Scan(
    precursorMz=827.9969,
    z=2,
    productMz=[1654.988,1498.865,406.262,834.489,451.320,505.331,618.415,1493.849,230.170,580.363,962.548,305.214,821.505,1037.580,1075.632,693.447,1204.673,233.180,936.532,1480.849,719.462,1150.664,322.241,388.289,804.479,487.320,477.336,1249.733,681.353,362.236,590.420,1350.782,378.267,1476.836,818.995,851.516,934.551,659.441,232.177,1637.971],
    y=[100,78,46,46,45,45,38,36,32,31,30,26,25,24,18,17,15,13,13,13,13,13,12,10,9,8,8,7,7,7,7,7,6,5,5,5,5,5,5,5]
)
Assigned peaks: 451.320 (y1 +K[TMTpro]); 580.363 (y2 +E); 693.447 (y3 +I); 821.505 (y4 +Q); 936.532 (y5 +D); 1037.580 (y6 +T); 1150.664 (y7 +I); 1249.733 (y8 +V); 406.262 (b1 +[TMTpro]-T); 505.331 (b2 +V); 618.415 (b3 +I); 719.462 (b4 +T); 834.489 (b5 +D); 962.548 (b6 +Q); 1075.632 (b7 +I); 1204.673 (b8 +E); 804.479 (y4-NH3); 487.320 (b2-H2O); 378.267 (a1); 477.336 (a2); 590.420 (a3); 934.551 (a6); 818.995 (precursor-H2O++); 1654.988 (precursor); 305.214 (tag ion)
ID: [TMTpro]-TVITDQIEK[TMTpro]
Assignment confidence: 99%
Chemical formula: C61[13C]14H129N13[15N]4O23
Precursor error: -0.4 ppm
Matched intensity: 71%
Backbone bonds with an ion: 8 of 8
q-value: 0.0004
Protein: Dystrophin-like (LOC103067867, A0A9F2R3D7)
Protein positions: 552-560
Observed mass: 1653.979 Da
Stretches of unproven order: none

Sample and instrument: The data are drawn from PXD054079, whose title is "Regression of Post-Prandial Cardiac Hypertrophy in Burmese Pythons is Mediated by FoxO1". Species: Python bivittatus. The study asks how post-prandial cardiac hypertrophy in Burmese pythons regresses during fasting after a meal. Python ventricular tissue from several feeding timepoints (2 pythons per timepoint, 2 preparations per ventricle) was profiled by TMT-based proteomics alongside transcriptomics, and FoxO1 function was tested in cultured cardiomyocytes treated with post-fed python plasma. The protease used was trypsin. Acquired on Q Exactive HF-X. Processing: isotope clusters collapsed and converted to charge 1; other peaks left as measured.